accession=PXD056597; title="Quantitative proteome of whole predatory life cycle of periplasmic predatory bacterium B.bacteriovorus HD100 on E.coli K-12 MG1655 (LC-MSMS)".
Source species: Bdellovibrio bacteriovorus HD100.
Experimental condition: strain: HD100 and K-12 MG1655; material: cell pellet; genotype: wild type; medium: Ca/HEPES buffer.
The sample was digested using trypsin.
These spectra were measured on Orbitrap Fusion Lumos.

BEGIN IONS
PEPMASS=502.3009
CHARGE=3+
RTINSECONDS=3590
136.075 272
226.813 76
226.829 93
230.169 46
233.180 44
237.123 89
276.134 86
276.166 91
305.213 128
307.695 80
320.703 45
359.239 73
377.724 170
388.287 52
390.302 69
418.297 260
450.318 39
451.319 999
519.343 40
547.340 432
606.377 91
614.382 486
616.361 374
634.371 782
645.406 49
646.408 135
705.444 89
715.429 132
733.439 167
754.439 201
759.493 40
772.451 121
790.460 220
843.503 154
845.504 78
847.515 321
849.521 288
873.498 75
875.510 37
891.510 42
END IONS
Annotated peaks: y1+ 451.319; y2+ 614.382; y2++ 307.695; y3+ 715.429; y4+ 772.451; b1+ 418.297; b2+ 547.340; b3+ 634.371; b4+ 733.439; b5+ 790.460; b6+ 891.510; y4-H2O+ 754.439; y4-H2O++ 377.724; b3-H2O+ 616.361; b6-H2O+ 873.498; a1+ 390.302; a2+ 519.343; a3+ 606.377; a4+ 705.444; Imm-Y 136.075; intact tag 305.213
Leading candidate: (+304.21)-LESVGTYK(+304.21)
Assignment confidence: secure, 99%
Next best: none
PTMs: a TMTpro tag on the N-terminus and a TMTpro tag on K8
Molecular formula: C56[13C]14H115N11[15N]4O20
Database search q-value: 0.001
Stretches of unproven order: none